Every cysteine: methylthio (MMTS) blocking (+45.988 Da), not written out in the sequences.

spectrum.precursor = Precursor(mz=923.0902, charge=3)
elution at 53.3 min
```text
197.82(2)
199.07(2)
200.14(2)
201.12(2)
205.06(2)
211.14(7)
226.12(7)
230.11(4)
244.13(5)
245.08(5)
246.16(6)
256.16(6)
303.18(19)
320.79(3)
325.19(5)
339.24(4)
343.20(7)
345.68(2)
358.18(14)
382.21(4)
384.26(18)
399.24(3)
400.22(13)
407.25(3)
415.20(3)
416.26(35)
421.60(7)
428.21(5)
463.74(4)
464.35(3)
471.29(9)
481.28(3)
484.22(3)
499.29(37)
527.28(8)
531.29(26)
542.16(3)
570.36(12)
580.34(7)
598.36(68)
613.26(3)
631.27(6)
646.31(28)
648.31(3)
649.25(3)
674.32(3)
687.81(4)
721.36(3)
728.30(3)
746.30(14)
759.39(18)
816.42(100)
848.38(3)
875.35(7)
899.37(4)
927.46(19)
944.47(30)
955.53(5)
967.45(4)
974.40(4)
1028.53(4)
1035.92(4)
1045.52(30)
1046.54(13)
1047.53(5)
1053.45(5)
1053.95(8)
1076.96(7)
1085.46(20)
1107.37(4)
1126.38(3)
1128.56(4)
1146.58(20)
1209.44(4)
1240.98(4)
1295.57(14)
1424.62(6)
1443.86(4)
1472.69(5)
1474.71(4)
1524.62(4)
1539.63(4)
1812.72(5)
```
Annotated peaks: 816.42 y8, 598.36 b6, 499.29 b5, 416.26 y4, 944.47 y9, 1045.52 y10, 646.31 y6, 531.29 y5, 1085.46 y20++, 1146.58 y11, 303.18 y3, 927.46 y9-NH3, 384.26 internal-KGVV, 759.39 y7, 358.18 internal-PLM[Oxidation], 1295.57 y12, 400.22 b4, 570.36 a6, 471.29 a5, 1053.95 y20-CH4SO++ iso1, 343.20 b3, 211.14 internal-PL, 1076.96 y20-NH3++, 580.34 b6-H2O, 631.27 internal-PLM[Oxidation]GSE, 256.16 internal-GVV, 246.16 y2, 1424.62 y13, 245.08 internal-ED, 244.13 internal-DK, 1472.69 b14, 1053.45 y20-CH4SO++, 325.19 b3-H2O, 1812.72 y17, 955.53 b9, 1128.56 y11-H2O, 230.11 internal-TQ, 463.74 y9-H2O++, 1539.63 y14, 382.21 b4-H2O, 481.28 b5-H2O, 415.20 internal-PLM[Oxidation]G, 399.24 y4-NH3, 205.06 internal-M[Oxidation]G
Top hit: VDKGVVPLM[Oxidation]GSEDECTTQGLDDLGAR
Assignment confidence: confident
Formula: C112H187N31O44S3 | Precursor error: -0.8 ppm | Share of listed intensity explained: 80% | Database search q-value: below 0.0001

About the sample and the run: In terms of species, the sample is from Diaphorina citri. Digestion was done with trypsin. Instrument for these spectra: Q Exactive.